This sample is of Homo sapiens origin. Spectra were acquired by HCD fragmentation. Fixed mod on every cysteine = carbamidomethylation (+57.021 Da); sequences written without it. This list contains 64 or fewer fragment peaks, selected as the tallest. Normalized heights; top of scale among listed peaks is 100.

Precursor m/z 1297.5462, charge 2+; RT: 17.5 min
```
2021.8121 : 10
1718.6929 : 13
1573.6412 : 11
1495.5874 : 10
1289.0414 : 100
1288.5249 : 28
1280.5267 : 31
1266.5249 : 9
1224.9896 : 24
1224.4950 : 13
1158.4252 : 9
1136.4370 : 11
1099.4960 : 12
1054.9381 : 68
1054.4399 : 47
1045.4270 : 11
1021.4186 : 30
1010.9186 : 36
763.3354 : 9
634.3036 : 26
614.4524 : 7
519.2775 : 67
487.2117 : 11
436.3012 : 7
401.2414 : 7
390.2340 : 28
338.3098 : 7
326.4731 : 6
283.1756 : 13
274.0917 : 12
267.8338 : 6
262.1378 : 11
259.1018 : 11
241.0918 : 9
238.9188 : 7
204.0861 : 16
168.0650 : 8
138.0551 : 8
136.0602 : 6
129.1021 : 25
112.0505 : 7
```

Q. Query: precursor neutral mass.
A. Using (m/z − 1.00728) × 2, the mass is 2593.078 Da.

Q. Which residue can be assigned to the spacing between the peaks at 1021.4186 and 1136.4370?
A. A difference of 115.0184 is observed; it matches aspartate (D), residue mass 115.0269.

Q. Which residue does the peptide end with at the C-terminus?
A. It is lysine (K).

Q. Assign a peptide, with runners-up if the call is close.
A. NGSLDSPGKQDTEEDEEEDEKDK, probability 0.99

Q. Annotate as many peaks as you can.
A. 129.10: y1-H2O, 241.09: b3-H2O, 259.10: b3, 262.14: y2, 283.18: int PGK, 390.23: y3, 487.21: b5, 519.28: y4, 634.30: y5, 763.34: y6, 1010.92: y17^2, 1021.42: y8, 1045.43: y18-H2O^2, 1054.44: y18^2, 1054.94: y18^2+i, 1099.50: b11, 1136.44: y9, 1224.50: b22^2, 1224.99: b22^2+i, 1288.52: prec-H2O^2, 1289.04: prec-NH3^2, 1495.59: y12, 1573.64: b15